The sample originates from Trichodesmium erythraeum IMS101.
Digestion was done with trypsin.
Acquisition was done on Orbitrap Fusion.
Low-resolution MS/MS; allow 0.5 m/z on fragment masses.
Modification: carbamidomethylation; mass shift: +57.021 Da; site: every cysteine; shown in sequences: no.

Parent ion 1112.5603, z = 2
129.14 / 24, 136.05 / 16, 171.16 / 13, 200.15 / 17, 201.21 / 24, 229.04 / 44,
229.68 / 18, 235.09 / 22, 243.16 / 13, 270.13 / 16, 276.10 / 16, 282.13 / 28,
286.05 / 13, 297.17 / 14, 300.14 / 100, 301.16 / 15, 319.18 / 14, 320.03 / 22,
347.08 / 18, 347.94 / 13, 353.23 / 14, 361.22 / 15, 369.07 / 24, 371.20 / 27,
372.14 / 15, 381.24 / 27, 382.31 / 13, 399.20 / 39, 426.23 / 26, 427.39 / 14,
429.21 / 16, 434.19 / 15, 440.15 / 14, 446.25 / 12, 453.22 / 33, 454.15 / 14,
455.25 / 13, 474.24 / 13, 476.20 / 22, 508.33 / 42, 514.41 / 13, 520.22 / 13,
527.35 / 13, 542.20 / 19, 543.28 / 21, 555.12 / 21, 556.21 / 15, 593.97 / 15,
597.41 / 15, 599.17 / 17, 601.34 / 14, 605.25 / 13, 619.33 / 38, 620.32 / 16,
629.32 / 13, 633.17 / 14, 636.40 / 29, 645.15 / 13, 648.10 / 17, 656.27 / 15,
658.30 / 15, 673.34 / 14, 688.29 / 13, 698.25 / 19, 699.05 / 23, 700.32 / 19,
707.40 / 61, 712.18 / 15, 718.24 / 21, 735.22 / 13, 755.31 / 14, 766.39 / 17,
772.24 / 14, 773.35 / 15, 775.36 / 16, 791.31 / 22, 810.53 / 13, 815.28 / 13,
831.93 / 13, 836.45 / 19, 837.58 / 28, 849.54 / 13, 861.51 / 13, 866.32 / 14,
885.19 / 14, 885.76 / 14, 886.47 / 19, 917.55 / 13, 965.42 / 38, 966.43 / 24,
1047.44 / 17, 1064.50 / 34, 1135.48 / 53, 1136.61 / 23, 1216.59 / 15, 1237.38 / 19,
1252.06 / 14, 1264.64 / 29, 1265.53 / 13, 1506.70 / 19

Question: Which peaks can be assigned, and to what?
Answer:
136.05 imm. Y
229.04 b2
282.13 b3-H2O
300.14 b3
361.22 y3
371.20 a4
381.24 b4-H2O
399.20 b4
508.33 y4
601.34 b6-H2O
619.33 b6
620.32 b6 isotope
636.40 y5
700.32 b7-H2O
707.40 y6
718.24 b7
815.28 b8-NH3
831.93 y15^2
836.45 y7
965.42 y8
966.43 y8 isotope
1064.50 y9
1135.48 y10
1136.61 y10 isotope
1264.64 y11
1265.53 y11 isotope
1506.70 y13

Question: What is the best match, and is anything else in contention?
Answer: EVAVYGVNQEAVEEAQFLTK
ID confidence: confident

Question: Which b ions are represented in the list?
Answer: b2, b3, b4, b6 and b7.

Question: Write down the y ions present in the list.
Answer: y3, y4, y5, y6, y7, y8, y9, y10, y11, y13 and y15.

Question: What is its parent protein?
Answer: Thioredoxin-disulfide reductase (Tery_1699, Q114W0), residues 147 to 166.

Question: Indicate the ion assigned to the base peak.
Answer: Peak at m/z 300.14, assigned b3: the first 3 residues (EVA), charge 1+.